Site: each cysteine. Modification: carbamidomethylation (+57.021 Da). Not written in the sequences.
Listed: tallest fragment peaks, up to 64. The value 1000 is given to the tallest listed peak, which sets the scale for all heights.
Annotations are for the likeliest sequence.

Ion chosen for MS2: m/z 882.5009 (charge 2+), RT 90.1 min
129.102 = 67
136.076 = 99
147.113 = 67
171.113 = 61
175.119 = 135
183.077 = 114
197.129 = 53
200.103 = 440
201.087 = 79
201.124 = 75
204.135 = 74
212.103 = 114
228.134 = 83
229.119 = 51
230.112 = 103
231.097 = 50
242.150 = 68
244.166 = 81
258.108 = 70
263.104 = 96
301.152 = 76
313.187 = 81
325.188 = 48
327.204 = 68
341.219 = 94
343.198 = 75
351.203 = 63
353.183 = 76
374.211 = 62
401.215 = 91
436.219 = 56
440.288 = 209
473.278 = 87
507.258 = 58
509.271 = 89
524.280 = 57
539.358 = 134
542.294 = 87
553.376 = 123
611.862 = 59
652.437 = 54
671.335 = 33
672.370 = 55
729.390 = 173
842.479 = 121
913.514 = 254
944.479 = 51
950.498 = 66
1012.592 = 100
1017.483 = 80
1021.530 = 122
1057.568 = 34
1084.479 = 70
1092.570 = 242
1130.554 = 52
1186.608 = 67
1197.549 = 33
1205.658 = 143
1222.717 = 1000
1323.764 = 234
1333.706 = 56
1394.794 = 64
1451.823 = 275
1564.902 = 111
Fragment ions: 175.119 -> y(1) | 401.215 -> y(3) | 672.370 -> y(6) | 729.390 -> y(7) | 842.479 -> y(8) | 913.514 -> y(9) | 1222.717 -> y(12) | 611.862 -> y(12)++ | 1323.764 -> y(13) | 1394.794 -> y(14) | 1451.823 -> y(15) | 1564.902 -> y(16) | 200.103 -> b(2) | 313.187 -> b(3) | 542.294 -> b(6) | 183.077 -> b(2)-NH3 | 353.183 -> b(4)-NH3 | 524.280 -> b(6)-H2O | 171.113 -> int. IG | 212.103 -> int. GAT-H2O | 228.134 -> int. IGG | 230.112 -> int. GAT | 242.150 -> int. QI | 341.219 -> int. VAIG | 343.198 -> int. IGAT
Proposed sequence: AQIGATPLVAIGGLTPER
Conf.: 99%
Modified residues: none
Calculated mass: 1762.9941 Da
Backbone bonds with an ion: 11 of 17
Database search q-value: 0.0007
Protein: Thiamine-phosphate synthase (F7D13_09885, A0ABX6EIQ4)
Location: 148-165
Observed mass: 1762.987 Da

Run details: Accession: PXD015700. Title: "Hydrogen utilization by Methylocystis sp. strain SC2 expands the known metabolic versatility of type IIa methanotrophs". The sample analysed here came from Methylocystis hydrogenophila. Experimental condition: strain: SC2; material: cells. Protease: trypsin. Acquisition instrument: Q Exactive.